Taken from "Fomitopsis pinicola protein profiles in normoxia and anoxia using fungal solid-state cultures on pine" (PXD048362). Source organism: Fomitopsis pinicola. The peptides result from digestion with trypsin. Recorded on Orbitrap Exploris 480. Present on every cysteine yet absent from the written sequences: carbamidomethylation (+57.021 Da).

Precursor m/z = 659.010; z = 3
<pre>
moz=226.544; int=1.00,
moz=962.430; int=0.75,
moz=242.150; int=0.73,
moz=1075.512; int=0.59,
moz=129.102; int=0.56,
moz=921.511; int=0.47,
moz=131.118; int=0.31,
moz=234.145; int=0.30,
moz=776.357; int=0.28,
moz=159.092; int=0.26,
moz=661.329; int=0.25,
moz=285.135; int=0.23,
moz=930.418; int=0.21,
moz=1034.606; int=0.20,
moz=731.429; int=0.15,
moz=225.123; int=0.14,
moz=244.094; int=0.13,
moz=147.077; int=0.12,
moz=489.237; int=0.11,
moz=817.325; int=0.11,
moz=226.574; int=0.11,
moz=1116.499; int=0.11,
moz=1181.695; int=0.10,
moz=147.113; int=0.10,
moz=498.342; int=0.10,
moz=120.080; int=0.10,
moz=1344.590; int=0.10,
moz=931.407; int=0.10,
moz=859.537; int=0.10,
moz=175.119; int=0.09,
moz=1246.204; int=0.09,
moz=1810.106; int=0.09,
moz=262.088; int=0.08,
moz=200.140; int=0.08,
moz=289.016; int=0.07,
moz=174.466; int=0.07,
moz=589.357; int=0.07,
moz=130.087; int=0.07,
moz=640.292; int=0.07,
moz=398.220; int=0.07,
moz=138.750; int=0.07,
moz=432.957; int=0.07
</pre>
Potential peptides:
#1 KANEGDDSIWKDAVLVSK 0.90
Theoretical neutral mass: 1974.0058 Da; Intensity explained: 23%; Bonds covered: 7 of 17; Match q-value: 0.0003; Neutral mass: 1974.008 Da
Assignments:
<pre>
moz=226.544; int=1.00; label=?,
moz=962.430; int=0.75; label=?,
moz=242.150; int=0.73; label=?,
moz=1075.512; int=0.59; label=?,
moz=129.102; int=0.56; label=y1-H2O+,
moz=921.511; int=0.47; label=?,
moz=131.118; int=0.31; label=?,
moz=234.145; int=0.30; label=y2+,
moz=776.357; int=0.28; label=?,
moz=159.092; int=0.26; label=immonium W,
moz=661.329; int=0.25; label=?,
moz=285.135; int=0.23; label=?,
moz=930.418; int=0.21; label=b9+,
moz=1034.606; int=0.20; label=?,
moz=731.429; int=0.15; label=y7+,
moz=225.123; int=0.14; label=?,
moz=244.094; int=0.13; label=?,
moz=147.077; int=0.12; label=?,
moz=489.237; int=0.11; label=?,
moz=817.325; int=0.11; label=b8+,
moz=226.574; int=0.11; label=?,
moz=1116.499; int=0.11; label=b10+,
moz=1181.695; int=0.10; label=?,
moz=147.113; int=0.10; label=y1+,
moz=498.342; int=0.10; label=?,
moz=120.080; int=0.10; label=?,
moz=1344.590; int=0.10; label=?,
moz=931.407; int=0.10; label=?,
moz=859.537; int=0.10; label=y8+,
moz=175.119; int=0.09; label=?,
moz=1246.204; int=0.09; label=?,
moz=1810.106; int=0.09; label=?,
moz=262.088; int=0.08; label=?,
moz=200.140; int=0.08; label=b2+,
moz=289.016; int=0.07; label=?,
moz=174.466; int=0.07; label=?,
moz=589.357; int=0.07; label=?,
moz=130.087; int=0.07; label=y1-NH3+,
moz=640.292; int=0.07; label=?,
moz=398.220; int=0.07; label=?,
moz=138.750; int=0.07; label=?,
moz=432.957; int=0.07; label=?
</pre>
Probably co-isolated: LQLWDTAGQER (2+, m/z 658.83): y1+ 175.119, b2+ 242.150, y6+ 661.329, y7+ 776.357, y8+ 962.430, y9+ 1075.512